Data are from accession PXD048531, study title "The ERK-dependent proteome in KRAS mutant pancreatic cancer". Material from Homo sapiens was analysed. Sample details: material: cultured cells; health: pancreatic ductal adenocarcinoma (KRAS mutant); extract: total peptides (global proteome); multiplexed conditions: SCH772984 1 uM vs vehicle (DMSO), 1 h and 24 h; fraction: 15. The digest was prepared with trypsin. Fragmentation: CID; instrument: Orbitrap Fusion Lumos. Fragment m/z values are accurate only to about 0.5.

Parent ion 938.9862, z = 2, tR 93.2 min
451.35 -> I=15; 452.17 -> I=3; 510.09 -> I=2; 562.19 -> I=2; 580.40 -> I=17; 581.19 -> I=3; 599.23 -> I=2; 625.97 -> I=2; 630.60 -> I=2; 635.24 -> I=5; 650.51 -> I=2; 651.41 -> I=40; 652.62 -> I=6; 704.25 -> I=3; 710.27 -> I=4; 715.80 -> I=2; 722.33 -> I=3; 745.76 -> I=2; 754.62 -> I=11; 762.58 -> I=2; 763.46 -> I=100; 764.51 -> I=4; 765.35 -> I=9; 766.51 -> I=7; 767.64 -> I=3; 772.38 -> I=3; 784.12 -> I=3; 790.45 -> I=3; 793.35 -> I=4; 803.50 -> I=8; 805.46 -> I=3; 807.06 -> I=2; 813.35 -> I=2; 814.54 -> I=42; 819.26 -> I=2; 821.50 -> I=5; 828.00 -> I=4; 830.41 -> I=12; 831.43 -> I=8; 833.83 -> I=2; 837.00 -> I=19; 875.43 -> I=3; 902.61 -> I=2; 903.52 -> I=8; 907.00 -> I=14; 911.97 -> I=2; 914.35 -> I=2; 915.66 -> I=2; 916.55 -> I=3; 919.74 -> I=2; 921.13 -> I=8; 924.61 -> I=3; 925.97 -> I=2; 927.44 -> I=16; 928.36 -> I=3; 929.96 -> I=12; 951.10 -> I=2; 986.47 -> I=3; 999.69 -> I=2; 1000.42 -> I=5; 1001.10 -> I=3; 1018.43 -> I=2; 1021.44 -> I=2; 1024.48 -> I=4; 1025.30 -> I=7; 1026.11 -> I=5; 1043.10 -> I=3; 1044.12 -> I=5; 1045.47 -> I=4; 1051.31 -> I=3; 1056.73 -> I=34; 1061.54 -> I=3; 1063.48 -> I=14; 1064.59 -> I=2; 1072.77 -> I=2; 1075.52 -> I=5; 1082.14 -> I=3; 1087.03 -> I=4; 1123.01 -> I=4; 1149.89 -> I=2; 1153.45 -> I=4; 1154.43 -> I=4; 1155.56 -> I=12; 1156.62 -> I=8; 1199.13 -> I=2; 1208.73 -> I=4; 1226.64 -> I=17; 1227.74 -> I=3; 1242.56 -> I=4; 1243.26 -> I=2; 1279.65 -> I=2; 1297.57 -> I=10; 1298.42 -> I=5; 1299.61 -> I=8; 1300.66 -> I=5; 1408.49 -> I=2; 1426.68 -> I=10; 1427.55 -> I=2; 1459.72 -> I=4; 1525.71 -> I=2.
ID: FGFPEGSVELYAEK[+304.2071], probability 99%
PTMs: a TMTpro tag on K14
Theoretical neutral mass: 1875.9579 Da
Mass error: -0.0 ppm
Share of listed intensity explained: 65%
Bond coverage: 11 of 13
Protein: Small ribosomal subunit protein uS3 (RPS3, P23396)
Neutral mass: 1875.958 Da
Assigned peaks: 451.35 is y1 | 580.40 is y2 | 651.41 is y3 | 814.54 is y4 | 927.44 is y5 | 1056.73 is y6 | 1155.56 is y7 | 1299.61 is y9 | 1525.71 is y11 | 763.46 is y11(2+) | 837.00 is y12(2+) | 635.24 is b6 | 722.33 is b7 | 821.50 is b8 | 1063.48 is b10 | 1226.64 is b11 | 1297.57 is b12 | 1426.68 is b13 | 754.62 is y11-18(2+) | 704.25 is b7-18 | 803.50 is b8-18 | 1045.47 is b10-18 | 1208.73 is b11-18 | 1279.65 is b12-18 | 929.96 is prec-18(2+) | 452.17 is y1+i | 928.36 is y5+i | 1064.59 is b10+i | 1156.62 is y7+i | 1227.74 is b11+i | 1298.42 is b12+i | 1300.66 is y9+i | 1427.55 is b13+i